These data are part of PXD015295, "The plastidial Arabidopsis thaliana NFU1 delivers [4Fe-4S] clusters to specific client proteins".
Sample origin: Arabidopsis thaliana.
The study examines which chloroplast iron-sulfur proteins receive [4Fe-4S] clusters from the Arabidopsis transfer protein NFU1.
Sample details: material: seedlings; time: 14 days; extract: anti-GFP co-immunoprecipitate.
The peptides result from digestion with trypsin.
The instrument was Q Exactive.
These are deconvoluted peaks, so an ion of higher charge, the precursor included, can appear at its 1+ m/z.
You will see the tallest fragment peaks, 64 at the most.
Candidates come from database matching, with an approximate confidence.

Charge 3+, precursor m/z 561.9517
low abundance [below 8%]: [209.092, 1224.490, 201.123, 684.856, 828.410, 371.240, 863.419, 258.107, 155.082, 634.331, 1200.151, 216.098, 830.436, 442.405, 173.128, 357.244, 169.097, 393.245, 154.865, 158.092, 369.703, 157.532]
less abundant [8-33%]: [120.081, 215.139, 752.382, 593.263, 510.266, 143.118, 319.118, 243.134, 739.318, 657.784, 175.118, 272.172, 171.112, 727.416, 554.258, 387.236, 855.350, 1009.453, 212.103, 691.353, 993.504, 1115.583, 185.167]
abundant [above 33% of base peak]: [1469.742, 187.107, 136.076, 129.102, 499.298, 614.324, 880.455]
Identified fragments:
mz,ion
175.12,y1
272.17,y2
371.24,y3
499.30,y4
614.32,y5
727.42,y6
684.86,y11^2
1469.74,y12
158.09,y1-NH3
187.11,a2
Best match: DVTNRENQLDQVPR, 0.99
Mods: none
Calculated mass: 1682.8336 Da
Error: -0.2 ppm
Explained intensity: 35%
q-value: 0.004
Cleavage: one end was not made by the enzyme
Residues the ladder does not order: D1-V2, N4-Q8